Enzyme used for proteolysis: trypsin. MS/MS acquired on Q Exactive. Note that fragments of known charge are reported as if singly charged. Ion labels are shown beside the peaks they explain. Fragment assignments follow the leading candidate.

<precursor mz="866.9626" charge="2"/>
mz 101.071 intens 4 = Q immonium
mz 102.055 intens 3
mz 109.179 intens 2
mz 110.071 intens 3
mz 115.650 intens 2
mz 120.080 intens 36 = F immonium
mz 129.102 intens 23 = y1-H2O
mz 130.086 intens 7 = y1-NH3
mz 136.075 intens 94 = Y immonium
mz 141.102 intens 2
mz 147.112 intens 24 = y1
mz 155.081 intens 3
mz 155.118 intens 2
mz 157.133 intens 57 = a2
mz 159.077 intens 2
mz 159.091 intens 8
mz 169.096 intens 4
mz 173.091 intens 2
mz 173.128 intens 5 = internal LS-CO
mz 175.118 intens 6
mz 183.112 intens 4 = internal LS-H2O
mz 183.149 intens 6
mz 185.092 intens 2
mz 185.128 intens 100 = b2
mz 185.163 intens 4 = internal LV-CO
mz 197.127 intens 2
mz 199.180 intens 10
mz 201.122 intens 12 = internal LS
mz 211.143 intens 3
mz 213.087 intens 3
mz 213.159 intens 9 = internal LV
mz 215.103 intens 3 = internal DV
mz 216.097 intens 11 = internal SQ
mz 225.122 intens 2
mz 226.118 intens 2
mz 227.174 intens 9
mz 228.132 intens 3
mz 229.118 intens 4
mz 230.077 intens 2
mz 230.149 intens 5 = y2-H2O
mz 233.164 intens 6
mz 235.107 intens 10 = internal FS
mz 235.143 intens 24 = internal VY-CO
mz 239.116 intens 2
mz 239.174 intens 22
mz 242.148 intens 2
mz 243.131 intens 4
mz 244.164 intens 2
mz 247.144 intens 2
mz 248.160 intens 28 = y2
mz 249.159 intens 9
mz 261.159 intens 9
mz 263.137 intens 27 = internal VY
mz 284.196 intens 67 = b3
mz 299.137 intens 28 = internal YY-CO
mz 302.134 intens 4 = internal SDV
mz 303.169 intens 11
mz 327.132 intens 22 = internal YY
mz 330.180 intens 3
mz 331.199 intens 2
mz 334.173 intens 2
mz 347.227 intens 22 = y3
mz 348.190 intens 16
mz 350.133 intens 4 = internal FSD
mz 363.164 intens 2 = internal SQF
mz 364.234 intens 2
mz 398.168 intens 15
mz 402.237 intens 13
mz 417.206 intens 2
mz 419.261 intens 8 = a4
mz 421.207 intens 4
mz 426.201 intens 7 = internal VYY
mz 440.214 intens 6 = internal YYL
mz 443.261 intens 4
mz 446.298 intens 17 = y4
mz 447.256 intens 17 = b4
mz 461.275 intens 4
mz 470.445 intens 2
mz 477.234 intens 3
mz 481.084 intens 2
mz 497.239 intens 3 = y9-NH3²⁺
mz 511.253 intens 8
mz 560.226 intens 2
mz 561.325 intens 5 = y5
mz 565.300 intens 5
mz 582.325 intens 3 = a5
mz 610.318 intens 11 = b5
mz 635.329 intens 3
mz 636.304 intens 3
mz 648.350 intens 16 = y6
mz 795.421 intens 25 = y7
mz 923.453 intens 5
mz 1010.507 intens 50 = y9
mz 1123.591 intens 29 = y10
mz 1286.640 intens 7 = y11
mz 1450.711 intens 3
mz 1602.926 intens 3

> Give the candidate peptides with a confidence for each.
ALVYYLSQFSDVVTK (confident)

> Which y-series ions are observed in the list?
y1, y2, y3, y4, y5, y6, y7, y9, y10 and y11.

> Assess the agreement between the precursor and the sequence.
The error is +1.3 ppm relative to the theoretical m/z of 866.9614.

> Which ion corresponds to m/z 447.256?
Peak at m/z 447.256, assigned b4: the first 4 residues (ALVY), charge 1+.